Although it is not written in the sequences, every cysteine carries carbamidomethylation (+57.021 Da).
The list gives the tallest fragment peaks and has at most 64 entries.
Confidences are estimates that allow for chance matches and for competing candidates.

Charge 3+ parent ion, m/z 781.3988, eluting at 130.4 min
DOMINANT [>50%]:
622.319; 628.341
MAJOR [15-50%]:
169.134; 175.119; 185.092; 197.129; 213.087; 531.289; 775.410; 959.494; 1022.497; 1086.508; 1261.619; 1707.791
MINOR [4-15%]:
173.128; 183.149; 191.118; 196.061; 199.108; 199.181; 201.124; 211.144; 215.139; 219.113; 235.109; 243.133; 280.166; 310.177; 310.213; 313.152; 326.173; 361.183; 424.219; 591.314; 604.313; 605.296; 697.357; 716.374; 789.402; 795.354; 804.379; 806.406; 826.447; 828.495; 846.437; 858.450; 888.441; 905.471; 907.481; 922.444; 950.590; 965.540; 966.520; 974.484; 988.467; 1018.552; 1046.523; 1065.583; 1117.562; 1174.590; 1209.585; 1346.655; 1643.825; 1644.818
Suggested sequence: DPIPVLPTVHYNM(+15.99)GGIPTNYK - strong, 90%
Modifications: oxidation on M13
Mass error: -1.3 ppm
Source protein: Succinate dehydrogenase [ubiquinone] flavoprotein subunit, mitochondrial (G4LY63)
Order taken from the database: D1-P2, P4-I16, P17-T18, Y20-K21
Fragment annotation: 622.319 (y5+), 213.087 (b2+), 185.092 (a2+), 1209.585 (y11-CH4SO+), 1346.655 (y12-CH4SO+), 1644.818 (y15-CH4SO+ isotope), 310.213 (int. IPV), 1643.825 (y15-CH4SO+), 310.177 (y2+), 1046.523 (y10-CH4SO+), 326.173 (b3+), 313.152 (int. PTN), 424.219 (y3+), 605.296 (y5-NH3+), 604.313 (y5-H2O+)

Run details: Sample from Schistosoma mansoni. The protease here was trypsin.